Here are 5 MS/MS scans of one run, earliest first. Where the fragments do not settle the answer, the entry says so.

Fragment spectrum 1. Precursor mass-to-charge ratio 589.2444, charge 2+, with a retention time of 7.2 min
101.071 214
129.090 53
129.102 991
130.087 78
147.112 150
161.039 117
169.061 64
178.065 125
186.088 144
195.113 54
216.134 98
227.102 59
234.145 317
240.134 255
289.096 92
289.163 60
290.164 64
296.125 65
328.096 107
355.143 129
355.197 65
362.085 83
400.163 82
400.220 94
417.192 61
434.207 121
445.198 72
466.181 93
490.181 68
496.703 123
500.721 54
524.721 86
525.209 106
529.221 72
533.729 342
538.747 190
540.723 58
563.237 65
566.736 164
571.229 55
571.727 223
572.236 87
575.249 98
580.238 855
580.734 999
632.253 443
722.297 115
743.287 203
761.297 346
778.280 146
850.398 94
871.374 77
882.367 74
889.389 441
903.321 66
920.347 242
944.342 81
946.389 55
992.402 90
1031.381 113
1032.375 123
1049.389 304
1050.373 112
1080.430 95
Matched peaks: nothing assigned
Candidate sequences: no reliable match

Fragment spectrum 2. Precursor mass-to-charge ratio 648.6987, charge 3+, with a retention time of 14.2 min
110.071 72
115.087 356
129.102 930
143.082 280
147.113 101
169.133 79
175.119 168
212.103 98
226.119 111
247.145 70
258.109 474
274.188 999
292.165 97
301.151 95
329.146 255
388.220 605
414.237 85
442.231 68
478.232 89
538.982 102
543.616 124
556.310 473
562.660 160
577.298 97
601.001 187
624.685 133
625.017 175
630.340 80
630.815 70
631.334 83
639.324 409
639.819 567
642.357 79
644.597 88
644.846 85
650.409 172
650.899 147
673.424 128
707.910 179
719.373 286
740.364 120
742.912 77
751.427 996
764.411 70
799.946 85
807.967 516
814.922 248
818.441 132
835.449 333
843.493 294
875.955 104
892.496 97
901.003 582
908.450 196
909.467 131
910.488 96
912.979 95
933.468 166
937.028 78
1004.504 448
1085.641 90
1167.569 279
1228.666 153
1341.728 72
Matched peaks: nothing assigned
Candidate sequences: none found
Several fragments fit a peptide of similar m/z: KYADVYPAPGSK (2+, m/z 648.34): 147.11 y1; 292.17 b2; 388.22 y4; 478.23 b4; 556.31 y6; 577.30 b5; 719.37 y7; 740.36 b6; 818.44 y8; 908.45 b8; 933.47 y9; 1004.50 y10; 1167.57 y11

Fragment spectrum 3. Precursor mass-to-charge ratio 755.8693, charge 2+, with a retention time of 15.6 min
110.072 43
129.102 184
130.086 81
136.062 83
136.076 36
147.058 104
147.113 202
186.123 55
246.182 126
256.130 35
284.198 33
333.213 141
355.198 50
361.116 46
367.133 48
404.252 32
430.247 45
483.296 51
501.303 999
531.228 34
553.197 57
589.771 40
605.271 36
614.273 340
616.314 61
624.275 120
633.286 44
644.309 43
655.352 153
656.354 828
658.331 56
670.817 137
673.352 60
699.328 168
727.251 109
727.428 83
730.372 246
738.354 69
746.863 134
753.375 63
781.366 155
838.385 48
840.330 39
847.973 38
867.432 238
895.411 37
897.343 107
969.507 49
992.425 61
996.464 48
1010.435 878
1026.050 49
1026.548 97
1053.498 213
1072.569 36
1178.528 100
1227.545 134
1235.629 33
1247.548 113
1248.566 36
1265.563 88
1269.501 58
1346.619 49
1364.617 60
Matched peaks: nothing assigned
Candidate sequences: none found

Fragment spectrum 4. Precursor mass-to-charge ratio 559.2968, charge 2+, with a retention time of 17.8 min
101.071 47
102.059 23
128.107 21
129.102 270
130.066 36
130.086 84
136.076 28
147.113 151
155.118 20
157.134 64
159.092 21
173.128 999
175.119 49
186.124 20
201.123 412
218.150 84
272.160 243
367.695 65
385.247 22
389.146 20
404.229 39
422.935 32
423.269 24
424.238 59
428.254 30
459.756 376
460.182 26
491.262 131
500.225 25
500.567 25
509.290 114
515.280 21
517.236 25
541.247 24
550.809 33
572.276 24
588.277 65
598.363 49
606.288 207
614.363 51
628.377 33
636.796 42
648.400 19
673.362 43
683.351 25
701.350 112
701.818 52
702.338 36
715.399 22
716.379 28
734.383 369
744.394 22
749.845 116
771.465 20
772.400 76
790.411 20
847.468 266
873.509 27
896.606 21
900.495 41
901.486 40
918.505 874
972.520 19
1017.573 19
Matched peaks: nothing assigned
Candidate sequences: unknown

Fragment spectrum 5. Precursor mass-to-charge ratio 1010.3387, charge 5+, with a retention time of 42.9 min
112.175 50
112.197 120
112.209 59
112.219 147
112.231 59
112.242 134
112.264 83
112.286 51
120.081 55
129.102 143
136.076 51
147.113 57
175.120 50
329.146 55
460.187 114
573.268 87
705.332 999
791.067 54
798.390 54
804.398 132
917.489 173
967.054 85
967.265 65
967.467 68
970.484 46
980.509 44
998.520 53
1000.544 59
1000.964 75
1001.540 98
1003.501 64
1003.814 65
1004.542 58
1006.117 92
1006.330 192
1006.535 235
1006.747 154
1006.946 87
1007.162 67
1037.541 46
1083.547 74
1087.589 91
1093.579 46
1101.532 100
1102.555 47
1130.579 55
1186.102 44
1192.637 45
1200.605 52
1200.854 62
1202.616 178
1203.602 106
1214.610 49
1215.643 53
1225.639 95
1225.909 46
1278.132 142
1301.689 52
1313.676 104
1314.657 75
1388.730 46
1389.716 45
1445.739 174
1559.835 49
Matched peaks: nothing assigned
Candidate sequences: no confident match
Several fragments fit a peptide of similar m/z: GAEAMIGSVDGILVPGGFGDR (2+, m/z 1009.51): 175.12 y1; 329.15 b4; 460.19 b5; 573.27 b6; 705.33 y7; 804.40 y8; 917.49 y9; 1087.59 y11; 1101.53 b12; 1202.62 y12; 1214.61 b13; 1301.69 y13; 1313.68 b14; 1445.74 y15

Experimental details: Material from Akkermansia muciniphila ATCC BAA-835 was analysed. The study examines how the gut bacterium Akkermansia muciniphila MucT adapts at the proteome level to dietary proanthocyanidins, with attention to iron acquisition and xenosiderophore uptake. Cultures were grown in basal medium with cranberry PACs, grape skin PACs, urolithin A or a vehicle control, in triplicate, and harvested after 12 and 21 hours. Experimental condition: strain: MucT (ATCC BAA-835); material: cells; medium: basal medium; treatment: vehicle control; time: 21 h. Protease used: trypsin. Mass spectrometer Orbitrap Exploris 480, fragmentation HCD.